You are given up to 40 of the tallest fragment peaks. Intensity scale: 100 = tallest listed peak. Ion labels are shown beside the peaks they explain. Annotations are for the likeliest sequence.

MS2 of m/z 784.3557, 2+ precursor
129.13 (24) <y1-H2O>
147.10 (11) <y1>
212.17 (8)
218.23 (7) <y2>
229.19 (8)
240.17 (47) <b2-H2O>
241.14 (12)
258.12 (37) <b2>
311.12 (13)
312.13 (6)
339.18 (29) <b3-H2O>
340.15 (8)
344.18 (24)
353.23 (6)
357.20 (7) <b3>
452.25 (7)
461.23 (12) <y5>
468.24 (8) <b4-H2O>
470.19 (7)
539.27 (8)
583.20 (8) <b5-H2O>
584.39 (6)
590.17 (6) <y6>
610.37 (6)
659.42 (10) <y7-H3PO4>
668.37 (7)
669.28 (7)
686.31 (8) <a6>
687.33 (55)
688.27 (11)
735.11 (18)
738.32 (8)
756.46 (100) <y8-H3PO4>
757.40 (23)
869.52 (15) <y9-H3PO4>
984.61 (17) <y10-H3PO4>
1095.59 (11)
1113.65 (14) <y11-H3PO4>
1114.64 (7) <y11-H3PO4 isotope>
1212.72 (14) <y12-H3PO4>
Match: EQVEDIPS[Phospho]EGSVAK
Chance of being right: 85%
Could also be: EQVEDIPSEGS[Phospho]VAK 10%
These differ only in where the modification sits.
Mods: phosphorylation on S8
Mass error: +9.8 ppm
Bond coverage: 6 of 13
Protein: 25S rRNA (adenine(645)-N(1))-methyltransferase (RRP8, P38961)
Protein's organism: Saccharomyces cerevisiae
Measured neutral mass: 1566.697 Da
Order not shown by the fragments: E1-Q2, E4-S8, G10-V12

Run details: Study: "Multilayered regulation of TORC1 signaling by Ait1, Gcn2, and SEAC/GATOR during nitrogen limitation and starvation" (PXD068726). The sample was sourced from Saccharomyces cerevisiae. The protease used was trypsin. The experiment used Orbitrap Fusion Lumos as its mass spectrometer. The fragment scans are low resolution (about ±0.5 m/z).